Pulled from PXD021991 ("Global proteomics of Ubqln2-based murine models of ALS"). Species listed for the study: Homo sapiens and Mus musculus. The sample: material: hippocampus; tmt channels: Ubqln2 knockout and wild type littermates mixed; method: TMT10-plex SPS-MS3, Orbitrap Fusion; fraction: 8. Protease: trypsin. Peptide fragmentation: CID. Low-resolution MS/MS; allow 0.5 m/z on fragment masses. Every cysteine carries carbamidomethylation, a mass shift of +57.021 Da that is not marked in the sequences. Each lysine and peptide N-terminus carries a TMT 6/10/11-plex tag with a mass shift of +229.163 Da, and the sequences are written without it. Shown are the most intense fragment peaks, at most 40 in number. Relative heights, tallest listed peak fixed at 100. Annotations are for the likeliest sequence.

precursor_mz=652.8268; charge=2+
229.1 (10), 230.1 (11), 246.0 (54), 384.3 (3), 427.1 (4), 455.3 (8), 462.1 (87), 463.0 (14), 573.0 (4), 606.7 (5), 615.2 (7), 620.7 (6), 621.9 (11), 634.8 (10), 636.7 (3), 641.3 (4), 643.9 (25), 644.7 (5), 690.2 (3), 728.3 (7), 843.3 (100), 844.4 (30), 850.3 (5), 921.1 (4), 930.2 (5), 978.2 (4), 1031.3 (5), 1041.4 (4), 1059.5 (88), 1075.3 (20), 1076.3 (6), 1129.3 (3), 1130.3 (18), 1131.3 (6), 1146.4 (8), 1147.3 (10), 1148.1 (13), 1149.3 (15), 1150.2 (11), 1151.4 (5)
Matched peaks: y2+ 246.0, y4+ 462.1, y6+ 690.2, y7+ 850.3, y9+ 978.2, b2+ 384.3, b3+ 455.3, b4+ 615.2, b5+ 728.3, b6+ 843.3, b7+ 930.2, b8+ 1059.5, b9+ 1130.3, y2-NH3+ 229.1, b8-H2O+ 1041.4, a3+ 427.1, a8+ 1031.3, prec-H2O++ 643.9, y4+ isotope 463.0, b6+ isotope 844.4, b9+ isotope 1131.3
Match: PGACIDSEAR (99%)
Mods: only the fixed ones
Calculated monoisotopic mass: 1303.6393 Da
Intensity explained: 76%